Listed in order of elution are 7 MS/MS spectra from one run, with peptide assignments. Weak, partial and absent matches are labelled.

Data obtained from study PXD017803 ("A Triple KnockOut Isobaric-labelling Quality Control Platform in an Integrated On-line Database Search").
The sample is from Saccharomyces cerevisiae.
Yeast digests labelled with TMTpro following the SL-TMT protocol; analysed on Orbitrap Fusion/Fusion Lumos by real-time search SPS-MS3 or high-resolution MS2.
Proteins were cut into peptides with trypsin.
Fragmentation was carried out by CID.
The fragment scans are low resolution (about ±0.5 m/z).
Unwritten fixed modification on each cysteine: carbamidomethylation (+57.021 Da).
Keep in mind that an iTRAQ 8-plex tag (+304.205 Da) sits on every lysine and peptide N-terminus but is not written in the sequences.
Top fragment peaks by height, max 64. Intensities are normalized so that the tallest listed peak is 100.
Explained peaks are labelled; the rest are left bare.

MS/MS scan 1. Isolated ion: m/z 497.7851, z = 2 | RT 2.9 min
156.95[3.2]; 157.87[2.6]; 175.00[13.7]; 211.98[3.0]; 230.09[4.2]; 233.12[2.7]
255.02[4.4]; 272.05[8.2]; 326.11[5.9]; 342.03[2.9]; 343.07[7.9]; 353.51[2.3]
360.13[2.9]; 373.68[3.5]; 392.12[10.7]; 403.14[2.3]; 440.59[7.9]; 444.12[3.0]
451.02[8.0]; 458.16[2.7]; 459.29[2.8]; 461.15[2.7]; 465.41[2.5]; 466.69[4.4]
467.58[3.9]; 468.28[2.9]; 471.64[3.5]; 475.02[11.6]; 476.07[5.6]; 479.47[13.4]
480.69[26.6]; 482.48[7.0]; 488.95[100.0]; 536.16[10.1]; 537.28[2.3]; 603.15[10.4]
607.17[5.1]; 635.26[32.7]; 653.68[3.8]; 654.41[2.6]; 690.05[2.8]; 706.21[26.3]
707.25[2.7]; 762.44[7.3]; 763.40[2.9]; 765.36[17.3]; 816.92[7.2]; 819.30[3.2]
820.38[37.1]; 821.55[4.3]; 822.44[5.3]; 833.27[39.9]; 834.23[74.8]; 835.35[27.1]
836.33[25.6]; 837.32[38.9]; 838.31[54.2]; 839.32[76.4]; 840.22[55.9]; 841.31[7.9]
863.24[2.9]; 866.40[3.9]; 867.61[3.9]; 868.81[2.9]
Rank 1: unknown
Measured neutral mass: 993.556 Da

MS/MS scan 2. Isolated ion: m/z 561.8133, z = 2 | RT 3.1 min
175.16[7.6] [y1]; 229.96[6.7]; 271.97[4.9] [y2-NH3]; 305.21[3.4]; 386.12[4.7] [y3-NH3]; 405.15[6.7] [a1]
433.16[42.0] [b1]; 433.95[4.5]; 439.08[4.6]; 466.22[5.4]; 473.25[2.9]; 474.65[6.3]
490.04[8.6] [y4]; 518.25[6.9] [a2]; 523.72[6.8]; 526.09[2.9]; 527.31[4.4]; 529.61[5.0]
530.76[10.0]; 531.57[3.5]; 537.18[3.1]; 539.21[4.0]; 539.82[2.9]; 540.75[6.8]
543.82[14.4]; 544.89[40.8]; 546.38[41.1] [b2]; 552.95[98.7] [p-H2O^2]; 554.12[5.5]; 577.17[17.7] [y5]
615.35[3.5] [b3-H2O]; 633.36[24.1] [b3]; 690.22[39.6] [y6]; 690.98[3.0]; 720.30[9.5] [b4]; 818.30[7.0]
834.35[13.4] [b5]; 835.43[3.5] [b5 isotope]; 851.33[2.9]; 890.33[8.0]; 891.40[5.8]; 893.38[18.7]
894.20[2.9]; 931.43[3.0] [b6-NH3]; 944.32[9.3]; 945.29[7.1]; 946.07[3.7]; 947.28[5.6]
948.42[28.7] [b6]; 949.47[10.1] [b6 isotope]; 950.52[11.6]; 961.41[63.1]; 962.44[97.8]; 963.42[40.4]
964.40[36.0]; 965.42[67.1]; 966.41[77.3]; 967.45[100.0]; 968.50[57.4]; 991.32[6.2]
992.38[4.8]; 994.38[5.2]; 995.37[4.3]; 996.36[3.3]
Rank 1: QLSSNNR
P(correct): 95%
Close rivals: none
Measured neutral mass: 1121.612 Da

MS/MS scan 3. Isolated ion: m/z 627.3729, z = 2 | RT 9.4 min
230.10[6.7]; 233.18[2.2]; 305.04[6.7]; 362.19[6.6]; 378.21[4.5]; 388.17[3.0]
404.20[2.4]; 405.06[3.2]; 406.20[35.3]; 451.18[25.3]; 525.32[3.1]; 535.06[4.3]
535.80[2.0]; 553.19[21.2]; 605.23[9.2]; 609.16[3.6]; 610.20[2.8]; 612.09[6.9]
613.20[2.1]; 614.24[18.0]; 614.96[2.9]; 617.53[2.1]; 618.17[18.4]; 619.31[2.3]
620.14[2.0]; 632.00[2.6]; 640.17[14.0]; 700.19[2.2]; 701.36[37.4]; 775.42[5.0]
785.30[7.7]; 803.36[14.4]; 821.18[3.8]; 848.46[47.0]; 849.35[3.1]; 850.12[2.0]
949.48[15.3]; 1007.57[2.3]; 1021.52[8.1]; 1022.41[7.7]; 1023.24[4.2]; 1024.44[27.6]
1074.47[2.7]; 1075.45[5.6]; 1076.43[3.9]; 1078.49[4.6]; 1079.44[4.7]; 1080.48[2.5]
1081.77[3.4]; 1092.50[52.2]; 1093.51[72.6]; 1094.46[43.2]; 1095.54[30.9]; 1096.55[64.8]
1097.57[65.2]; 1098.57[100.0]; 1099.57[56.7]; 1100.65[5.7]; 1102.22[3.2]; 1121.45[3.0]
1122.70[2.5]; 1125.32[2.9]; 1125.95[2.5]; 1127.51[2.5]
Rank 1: none found
Measured neutral mass: 1252.731 Da

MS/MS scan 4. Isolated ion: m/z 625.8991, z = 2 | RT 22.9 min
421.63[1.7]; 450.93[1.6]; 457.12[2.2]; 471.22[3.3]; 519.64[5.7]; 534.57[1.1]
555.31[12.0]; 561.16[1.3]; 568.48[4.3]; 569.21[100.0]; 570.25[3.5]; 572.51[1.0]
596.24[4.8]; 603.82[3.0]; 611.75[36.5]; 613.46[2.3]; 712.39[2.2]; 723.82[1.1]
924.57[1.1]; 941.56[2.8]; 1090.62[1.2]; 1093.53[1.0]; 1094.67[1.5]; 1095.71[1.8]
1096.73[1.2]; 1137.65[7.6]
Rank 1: none found
Measured neutral mass: 1249.784 Da

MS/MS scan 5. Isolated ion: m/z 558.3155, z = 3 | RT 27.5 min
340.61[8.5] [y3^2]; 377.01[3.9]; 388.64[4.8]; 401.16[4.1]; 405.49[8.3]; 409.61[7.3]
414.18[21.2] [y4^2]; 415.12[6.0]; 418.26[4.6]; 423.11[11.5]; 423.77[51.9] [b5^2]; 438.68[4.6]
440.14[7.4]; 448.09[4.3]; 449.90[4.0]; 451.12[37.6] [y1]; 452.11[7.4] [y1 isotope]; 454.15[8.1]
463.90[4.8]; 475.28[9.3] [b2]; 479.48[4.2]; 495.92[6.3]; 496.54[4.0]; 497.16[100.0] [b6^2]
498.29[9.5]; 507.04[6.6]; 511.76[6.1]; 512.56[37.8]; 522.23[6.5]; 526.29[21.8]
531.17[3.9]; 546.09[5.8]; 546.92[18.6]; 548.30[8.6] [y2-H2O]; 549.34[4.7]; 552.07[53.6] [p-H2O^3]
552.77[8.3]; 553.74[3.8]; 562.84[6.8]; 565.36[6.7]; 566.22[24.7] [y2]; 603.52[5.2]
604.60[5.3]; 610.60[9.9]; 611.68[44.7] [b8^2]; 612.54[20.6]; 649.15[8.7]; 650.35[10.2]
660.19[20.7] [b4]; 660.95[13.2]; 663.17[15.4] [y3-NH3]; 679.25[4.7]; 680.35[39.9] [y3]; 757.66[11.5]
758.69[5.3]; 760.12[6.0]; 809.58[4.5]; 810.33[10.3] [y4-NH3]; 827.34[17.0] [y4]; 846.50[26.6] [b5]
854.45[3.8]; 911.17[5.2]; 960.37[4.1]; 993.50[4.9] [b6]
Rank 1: GINAWFNDK
P(correct): 95%
Close rivals: none
Measured neutral mass: 1671.925 Da

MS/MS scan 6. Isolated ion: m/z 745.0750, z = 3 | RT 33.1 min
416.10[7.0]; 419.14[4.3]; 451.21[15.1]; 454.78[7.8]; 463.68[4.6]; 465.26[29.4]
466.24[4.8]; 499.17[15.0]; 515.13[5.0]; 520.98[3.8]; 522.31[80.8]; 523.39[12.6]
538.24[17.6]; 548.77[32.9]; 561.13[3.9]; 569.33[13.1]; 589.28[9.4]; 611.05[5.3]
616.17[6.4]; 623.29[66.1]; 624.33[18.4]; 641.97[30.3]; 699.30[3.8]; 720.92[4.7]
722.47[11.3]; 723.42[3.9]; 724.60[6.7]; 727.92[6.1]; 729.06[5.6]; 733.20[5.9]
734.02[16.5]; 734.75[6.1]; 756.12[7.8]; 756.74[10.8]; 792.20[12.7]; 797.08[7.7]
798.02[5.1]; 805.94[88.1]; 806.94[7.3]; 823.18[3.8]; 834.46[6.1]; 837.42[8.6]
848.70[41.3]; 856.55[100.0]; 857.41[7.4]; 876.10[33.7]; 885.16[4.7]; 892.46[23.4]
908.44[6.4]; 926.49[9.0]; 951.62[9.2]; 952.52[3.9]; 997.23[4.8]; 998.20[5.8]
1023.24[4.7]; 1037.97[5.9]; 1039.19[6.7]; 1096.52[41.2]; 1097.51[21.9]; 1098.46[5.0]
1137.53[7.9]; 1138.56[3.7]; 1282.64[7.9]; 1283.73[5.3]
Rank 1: not identified
Measured neutral mass: 2232.203 Da

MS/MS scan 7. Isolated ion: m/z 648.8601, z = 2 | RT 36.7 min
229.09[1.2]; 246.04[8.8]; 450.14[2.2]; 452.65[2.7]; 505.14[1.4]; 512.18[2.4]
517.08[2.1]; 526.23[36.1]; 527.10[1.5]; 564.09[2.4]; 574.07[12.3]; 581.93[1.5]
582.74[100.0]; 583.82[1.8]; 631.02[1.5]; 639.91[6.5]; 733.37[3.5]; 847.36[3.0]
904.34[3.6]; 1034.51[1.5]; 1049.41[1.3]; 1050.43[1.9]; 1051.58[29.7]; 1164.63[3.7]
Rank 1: no confident match
Measured neutral mass: 1295.706 Da